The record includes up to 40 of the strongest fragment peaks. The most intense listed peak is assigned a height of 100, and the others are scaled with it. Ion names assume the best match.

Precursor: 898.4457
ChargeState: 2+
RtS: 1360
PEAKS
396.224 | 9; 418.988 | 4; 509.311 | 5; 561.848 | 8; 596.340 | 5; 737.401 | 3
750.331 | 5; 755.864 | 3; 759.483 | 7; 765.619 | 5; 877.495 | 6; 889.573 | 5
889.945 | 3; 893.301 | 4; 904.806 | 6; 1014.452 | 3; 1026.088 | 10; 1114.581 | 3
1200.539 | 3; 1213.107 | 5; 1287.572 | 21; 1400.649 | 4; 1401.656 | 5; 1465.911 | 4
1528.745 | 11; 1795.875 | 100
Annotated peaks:
396.22: b4
509.31: b5
596.34: b6
755.86: y13-H2O^2
889.95: parent-NH3^2
1014.45: y9
1200.54: y10
1287.57: y11
1400.65: y12
1401.66: y12 isotope
1528.75: y13
1795.88: parent
Top candidate: GPIQLSWNYNYNAAGK
How sure: 0.90
Alternatives: none found
Calculated monoisotopic mass: 1794.8689 Da | Intensity explained: 70% | Bonds covered: 5 of 15 | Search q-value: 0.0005 | Neutral mass: 1794.877 Da

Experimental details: Species sampled: Pythium sp. PV So7. Sample conditions: strain: Pi-S; material: cell-free culture filtrate; medium: Sabouraud dextrose broth; time: 7 days; treatment: 37 °C (body temperature). Protein cleavage by trypsin. For these measurements the instrument was Bruker Daltonics micrOTOF series.